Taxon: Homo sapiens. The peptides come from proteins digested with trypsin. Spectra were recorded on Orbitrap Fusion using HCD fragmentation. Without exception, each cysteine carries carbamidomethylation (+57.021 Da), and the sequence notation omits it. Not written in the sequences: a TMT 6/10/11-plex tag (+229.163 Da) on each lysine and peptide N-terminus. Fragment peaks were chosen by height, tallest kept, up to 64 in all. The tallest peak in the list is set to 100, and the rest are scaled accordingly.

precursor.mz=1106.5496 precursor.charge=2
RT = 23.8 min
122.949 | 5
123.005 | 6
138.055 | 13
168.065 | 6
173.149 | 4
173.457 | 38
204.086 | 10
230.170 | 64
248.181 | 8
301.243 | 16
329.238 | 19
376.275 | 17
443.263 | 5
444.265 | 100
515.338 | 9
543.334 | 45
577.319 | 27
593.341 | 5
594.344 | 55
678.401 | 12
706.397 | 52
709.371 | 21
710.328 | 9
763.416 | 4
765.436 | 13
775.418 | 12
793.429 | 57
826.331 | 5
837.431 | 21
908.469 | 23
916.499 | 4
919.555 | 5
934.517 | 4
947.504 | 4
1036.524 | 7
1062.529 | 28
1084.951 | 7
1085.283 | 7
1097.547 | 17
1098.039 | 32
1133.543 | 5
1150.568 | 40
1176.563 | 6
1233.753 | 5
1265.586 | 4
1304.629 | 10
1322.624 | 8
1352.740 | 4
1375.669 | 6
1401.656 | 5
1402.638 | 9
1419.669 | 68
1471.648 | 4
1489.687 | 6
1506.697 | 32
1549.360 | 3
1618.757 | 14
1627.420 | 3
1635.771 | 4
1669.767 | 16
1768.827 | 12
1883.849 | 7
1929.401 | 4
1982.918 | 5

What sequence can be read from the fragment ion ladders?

A neutral mass of 2211.085 Da follows from the precursor at m/z 1106.5496 with charge 2+.

y ions in order from the C-terminus, measured from water plus a proton (19.018):
y1 376.275: +357.257 = K(+229.16)
y? 594.344: +218.069 = possibly A + M(+15.99), or M + S (order not shown)
y? 709.371: +115.027 = D
y? 837.431: +128.060 = Q
y? 908.469: +71.038 = A
y? 1036.524: +128.055 = Q
y? 1150.568: +114.044 = N
y? 1265.586: +115.018 = D
y? 1322.624: +57.038 = G
y? 1419.669: +97.045 = P
y? 1506.697: +87.028 = S
y? 1669.767: +163.070 = Y
y? 1768.827: +99.060 = V
y? 1883.849: +115.022 = D
MH+ - last y ion: 328.24 = V with the terminal +229.16

b ions: N-terminus first, starting mass one proton (1.007):
b1 329.238: +328.231 = V with the terminal +229.16
b2 444.265: +115.027 = D
b3 543.334: +99.069 = V
b4 706.397: +163.063 = Y
b5 793.429: +87.032 = S
b7 947.504: +154.075 = possibly G + P (order not shown)
b8 1062.529: +115.025 = D
b9 1176.563: +114.034 = N
b10 1304.629: +128.066 = Q
b11 1375.669: +71.040 = A
b13 1618.757: +243.088 = possibly D + Q, or E + N, or G + W (order not shown)
Mass difference, last b ion to MH+ minus H2O: 575.32 = an unassigned stretch

These singly charged ions give only part of the sequence: VDVYSPGDNQAQD<218.069>K.

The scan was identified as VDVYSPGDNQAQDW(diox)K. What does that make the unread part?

W(diox) weighs 218.069, for the gap of 218.069.
The whole peptide comes to 2211.085 Da, against 2211.085 measured.

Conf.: fairly high, 90%
Peak annotations:
y1: 376.275
y2: 594.344
y3: 709.371
y4: 837.431
y5: 908.469
y6: 1036.524
y7: 1150.568
y8: 1265.586
y9: 1322.624
y10: 1419.669
y11: 1506.697
y12: 1669.767
y13: 1768.827
y14: 1883.849
b1: 329.238
b2: 444.265
b3: 543.334
b4: 706.397
b5: 793.429
b7: 947.504
b8: 1062.529
b9: 1176.563
b10: 1304.629
b11: 1375.669
b13: 1618.757
y2-NH3: 577.319
y7-NH3: 1133.543
y10-H2O: 1401.656
y10-NH3: 1402.638
y11-NH3: 1489.687
b5-H2O: 775.418
a1: 301.243
a3: 515.338
a4: 678.401
a5: 765.436
parent-H2O^2: 1097.547
parent-NH3^2: 1098.039
intact tag: 230.170